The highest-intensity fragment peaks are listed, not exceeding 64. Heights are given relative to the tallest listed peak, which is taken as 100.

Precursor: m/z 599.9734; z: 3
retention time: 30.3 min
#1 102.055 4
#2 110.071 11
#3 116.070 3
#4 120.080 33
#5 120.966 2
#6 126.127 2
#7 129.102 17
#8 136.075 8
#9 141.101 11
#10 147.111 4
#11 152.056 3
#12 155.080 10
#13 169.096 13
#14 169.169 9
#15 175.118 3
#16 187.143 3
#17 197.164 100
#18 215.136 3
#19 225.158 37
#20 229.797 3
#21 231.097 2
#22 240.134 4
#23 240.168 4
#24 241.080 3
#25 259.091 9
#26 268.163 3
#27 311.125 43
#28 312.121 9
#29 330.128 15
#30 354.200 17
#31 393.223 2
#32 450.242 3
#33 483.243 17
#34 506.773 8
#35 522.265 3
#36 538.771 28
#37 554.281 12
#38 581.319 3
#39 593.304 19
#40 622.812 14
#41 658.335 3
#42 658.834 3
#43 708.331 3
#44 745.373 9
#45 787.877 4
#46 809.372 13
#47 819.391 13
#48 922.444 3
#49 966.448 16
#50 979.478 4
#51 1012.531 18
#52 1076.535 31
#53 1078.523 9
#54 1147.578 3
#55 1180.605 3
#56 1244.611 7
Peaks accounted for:
147.111 → y1
450.242 → y3
708.331 → y5
809.372 → y6
922.444 → y7
979.478 → y8
1076.535 → y9
538.771 → y9(2+)
1147.578 → y10
1244.611 → y11
622.812 → y11(2+)
658.335 → y12(2+)
225.158 → b2
354.200 → b3
483.243 → b4
554.281 → b5
129.102 → y1-H2O
1012.531 → y9-CH4SO
506.773 → y9-CH4SO(2+)
197.164 → a2
141.101 → int. AP-CO
155.080 → int. PG
169.096 → int. AP
187.143 → int. IT-CO
215.136 → int. IT
231.097 → int. TE
240.134 → int. APA
241.080 → int. EE-H2O
259.091 → int. EE
268.163 → int. PGI
330.128 → int. EEA
102.055 → imm E
658.834 → y12(2+) M+1
Candidate: [+26.0157]-VVEEAPAPGITEEM[+15.9949]RK - 90%
Precursor mass error: +0.3 ppm
Cleavages seen: 12 of 15
Protein match: Biotin carboxylase (VC_0295, Q9KV62)
Protein positions: 239-254
Precursor neutral mass: 1796.898 Da
Order not fixed by the main ion series: V1-V2, M14-R15

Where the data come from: Derived from Vibrio cholerae O1 biovar El Tor str. N16961. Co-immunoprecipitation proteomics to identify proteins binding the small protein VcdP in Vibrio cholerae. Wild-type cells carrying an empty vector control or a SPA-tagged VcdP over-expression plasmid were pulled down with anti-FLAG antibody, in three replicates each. The sample: material: cell lysate immunoprecipitate; genotype: wild type with empty vector control; treatment: anti-FLAG pull-down; medium: LB; time: mid-log phase. Proteins were digested with trypsin. Peptides were fragmented with HCD and the spectra were recorded on Q Exactive Plus.